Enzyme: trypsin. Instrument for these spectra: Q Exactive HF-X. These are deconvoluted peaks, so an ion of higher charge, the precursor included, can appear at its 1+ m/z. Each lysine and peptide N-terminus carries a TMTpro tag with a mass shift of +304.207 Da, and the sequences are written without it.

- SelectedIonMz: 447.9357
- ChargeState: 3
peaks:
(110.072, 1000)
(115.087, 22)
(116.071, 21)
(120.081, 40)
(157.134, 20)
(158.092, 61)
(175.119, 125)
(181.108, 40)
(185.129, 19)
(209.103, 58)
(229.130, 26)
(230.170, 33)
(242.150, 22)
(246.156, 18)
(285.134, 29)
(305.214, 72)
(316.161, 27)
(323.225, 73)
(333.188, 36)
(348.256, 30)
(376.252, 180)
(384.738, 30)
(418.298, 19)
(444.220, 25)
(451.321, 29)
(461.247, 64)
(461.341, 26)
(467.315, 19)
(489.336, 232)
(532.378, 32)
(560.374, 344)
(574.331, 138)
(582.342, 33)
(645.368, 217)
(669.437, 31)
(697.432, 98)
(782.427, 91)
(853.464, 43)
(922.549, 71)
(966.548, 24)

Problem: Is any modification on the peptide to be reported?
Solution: No modifications to list.

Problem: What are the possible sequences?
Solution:
- ALAHALQSAR, probability 99%

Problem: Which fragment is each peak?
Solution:
immonium H: 110.072
internal LA-28: 157.134
y1-17: 158.092
y1: 175.119
internal AH-28: 181.108
internal LA: 185.129
internal AH: 209.103
y2-17: 229.130
internal LQ: 242.150
y2: 246.156
cleaved tag: 305.214
y3-17: 316.161
y3: 333.188
a1: 348.256
b1: 376.252
b5^2+: 384.738
y4-17: 444.220
y4: 461.247
a2: 461.341
b2: 489.336
a3: 532.378
b3: 560.374
y5: 574.331
y6: 645.368
a4: 669.437
b4: 697.432
y7: 782.427
y8: 853.464
y9: 966.548

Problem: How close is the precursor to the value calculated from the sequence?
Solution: Calculated m/z: 447.9356; error: +0.3 ppm.

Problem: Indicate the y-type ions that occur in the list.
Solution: y1, y2, y3, y4, y5, y6, y7, y8 and y9.

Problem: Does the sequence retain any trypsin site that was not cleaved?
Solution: None present.

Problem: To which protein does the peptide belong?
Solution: Myosin-6 (MYH6, P13533), residues 1330 to 1339 (shared; other genes: 1).